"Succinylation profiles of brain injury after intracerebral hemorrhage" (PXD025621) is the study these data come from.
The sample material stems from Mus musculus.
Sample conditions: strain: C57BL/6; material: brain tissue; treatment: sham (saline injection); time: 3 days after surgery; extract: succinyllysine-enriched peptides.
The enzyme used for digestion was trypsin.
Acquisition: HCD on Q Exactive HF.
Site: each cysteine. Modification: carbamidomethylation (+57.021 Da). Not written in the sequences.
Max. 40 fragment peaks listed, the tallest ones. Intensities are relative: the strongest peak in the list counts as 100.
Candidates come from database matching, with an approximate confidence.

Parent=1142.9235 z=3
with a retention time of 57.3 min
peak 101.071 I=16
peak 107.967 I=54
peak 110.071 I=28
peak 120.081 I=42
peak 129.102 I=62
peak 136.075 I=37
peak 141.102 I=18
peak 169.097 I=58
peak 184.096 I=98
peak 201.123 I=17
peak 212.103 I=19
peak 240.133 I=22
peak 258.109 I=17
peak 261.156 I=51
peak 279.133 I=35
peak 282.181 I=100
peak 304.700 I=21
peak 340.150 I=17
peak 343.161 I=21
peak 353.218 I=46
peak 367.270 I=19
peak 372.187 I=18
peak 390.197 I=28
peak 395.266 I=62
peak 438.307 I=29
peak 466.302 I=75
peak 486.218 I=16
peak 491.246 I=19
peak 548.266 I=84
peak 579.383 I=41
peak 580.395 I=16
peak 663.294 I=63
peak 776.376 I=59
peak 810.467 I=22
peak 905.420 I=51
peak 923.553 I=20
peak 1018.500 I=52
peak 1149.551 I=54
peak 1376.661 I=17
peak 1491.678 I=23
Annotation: {"Q immonium": 101.071, "y(1)-H2O": 129.102, "AP-CO internal": 141.102, "AP internal": 169.097, "IS internal": 201.123, "APA internal": 240.133, "EQ internal": 258.109, "y(2)": 261.156, "b(3)": 282.181, "LDN internal": 343.161, "b(4)": 353.218, "y(3)-H2O": 372.187, "y(3)": 390.197, "PALI internal": 395.266, "a(5)": 438.307, "b(5)": 466.302, "QEK(succ) internal": 486.218, "y(4)": 491.246, "y(5)": 548.266, "b(6)": 579.383, "y(6)": 663.294, "y(7)": 776.376, "b(9)": 810.467, "y(8)": 905.420, "b(10)": 923.553, "y(9)": 1018.500, "y(10)": 1149.551, "y(12)": 1376.661, "y(13)": 1491.678}
Candidates:
- IAPALISSGISVVEQEK(succ)LDNLMLELDGTENK (very strong, 99%)
Molecular formula: C148H248N36O54S
Precursor mass error: -0.0 ppm
Intensity explained: 75%
Bonds covered: 17 of 30
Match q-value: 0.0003
Source protein: Gamma-enolase (Eno2, P17183)
Location: 73-103
Species: Mus musculus